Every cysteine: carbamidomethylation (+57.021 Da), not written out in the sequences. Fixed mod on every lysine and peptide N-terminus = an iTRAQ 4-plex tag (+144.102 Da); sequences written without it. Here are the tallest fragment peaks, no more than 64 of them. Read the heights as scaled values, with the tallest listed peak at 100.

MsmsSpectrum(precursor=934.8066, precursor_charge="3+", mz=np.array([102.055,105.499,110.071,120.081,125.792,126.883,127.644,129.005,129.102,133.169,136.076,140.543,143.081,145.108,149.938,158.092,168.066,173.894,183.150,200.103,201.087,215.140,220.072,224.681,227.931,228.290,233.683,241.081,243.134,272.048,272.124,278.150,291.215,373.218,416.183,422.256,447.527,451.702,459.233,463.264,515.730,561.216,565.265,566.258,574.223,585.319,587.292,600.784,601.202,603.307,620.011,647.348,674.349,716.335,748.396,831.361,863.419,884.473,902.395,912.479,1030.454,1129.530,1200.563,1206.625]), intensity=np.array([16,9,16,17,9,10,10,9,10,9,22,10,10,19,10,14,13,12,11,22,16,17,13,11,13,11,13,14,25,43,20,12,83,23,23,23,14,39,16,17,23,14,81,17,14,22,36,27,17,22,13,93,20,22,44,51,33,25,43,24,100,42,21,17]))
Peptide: DQAQEDAQVAAEILEIADTPSGDK - good, 90%
Explained intensity: 43%
Backbone bonds with an ion: 13 of 23
From protein: Annexin A6 (Anxa6, P14824)
Protein positions: 517-540
Precursor neutral mass: 2801.398 Da
Peak identities: immonium E 102.06, intact tag 145.11, int(AAE) 272.12, y1+ 291.22, b3+ 459.23, y3+ 463.26, b4+ 587.29, y5+ 647.35, b5+ 716.34, y6+ 748.40, b6+ 831.36, y7+ 863.42, b7+ 902.40, b8+ 1030.45, b9+ 1129.53, b10+ 1200.56

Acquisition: The analysed material came from Mus musculus. Enzyme: trypsin. The instrument used was Q Exactive.